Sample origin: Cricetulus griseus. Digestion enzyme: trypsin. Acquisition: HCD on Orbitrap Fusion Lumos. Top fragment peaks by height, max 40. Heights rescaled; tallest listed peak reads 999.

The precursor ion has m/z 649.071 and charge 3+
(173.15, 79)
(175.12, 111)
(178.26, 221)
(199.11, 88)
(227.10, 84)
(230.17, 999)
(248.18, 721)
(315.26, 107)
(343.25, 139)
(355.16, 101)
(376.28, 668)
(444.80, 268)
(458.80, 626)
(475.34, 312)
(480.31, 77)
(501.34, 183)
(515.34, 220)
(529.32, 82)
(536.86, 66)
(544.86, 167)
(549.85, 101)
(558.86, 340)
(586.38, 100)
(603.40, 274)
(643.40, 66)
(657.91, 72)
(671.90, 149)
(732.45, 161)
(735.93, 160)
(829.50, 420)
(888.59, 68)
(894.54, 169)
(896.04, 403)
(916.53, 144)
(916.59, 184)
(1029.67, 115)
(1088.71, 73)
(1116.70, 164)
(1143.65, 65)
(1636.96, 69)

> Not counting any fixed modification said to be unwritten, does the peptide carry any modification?
Yes, the peptide carries a TMT 6/10/11-plex tag on the N-terminus, a TMT 6/10/11-plex tag on K2 and a TMT 6/10/11-plex tag on K11.

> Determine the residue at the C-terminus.
Lysine (K)

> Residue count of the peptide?
11 residues.

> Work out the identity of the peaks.
230.17 [tag ion], 376.28 [y1], 458.80 [b4++], 829.50 [y5], 558.86 [b6++], 475.34 [y2], 603.40 [y3], 515.34 [b5++], 916.59 [b4], 1116.70 [b6], 732.45 [y4], 735.93 [b9++], 671.90 [b8++], 916.53 [y6], 343.25 [b1], 1029.67 [b5], 315.26 [a1], 355.16 [internal-PEQ], 549.85 [b6-H2O++], 586.38 [y3-NH3], 199.11 [internal-PE-CO], 227.10 [internal-PE], 1088.71 [a6], 888.59 [a4], 643.40 [precursor-NH3+++]

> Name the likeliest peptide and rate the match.
1. [TMT6plex]-LK[TMT6plex]SELSPEQVK[TMT6plex] (near certain, 99%)

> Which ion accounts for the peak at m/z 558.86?
Peak m/z 558.86 -> b6++: the first 6 residues (LKSELS), charge 2+.

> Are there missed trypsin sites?
1, located after K2.

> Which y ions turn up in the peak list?
y1, y2, y3, y4, y5 and y6.

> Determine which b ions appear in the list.
b1, b4, b5, b6, b8 and b9.